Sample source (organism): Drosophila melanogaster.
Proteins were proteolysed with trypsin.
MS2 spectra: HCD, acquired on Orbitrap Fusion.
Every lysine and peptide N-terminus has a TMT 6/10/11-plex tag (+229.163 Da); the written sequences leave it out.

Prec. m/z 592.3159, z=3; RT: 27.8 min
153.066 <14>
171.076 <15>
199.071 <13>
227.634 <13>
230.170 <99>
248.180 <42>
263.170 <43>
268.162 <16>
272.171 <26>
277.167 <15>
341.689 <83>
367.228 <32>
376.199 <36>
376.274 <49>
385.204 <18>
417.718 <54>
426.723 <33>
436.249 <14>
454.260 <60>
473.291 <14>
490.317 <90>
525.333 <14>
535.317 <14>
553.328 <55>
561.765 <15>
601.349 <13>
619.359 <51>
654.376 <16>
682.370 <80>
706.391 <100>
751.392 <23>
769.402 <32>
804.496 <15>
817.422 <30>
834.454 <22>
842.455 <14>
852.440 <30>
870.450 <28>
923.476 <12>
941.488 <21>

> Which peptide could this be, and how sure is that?
#1 HSVESTAQSENK	99%

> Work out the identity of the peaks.
y4 706.391, cleaved tag 230.170, y2 490.317, b4^2 341.689, b4 682.370, b2 454.260, b3 553.328, y3 619.359, y1 376.274, b5-H2O^2 376.199, b6-H2O^2 426.723, b1 367.228, b5 769.402, y5-NH3 817.422, b6-H2O 852.440, b6 870.450, b5-H2O 751.392, y5 834.454, b7 941.488, b5^2 385.204, b3-H2O^2 268.162, a4 654.376, b3^2 277.167, a6 842.455, b2-H2O 436.249, a3 525.333, b3-H2O 535.317, y2-NH3 473.291, b2^2 227.634, y3-H2O 601.349, b7-H2O 923.476

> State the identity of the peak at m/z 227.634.
The annotation at m/z 227.634 is b2^2, which stands for the first 2 residues (HS), charge 2+.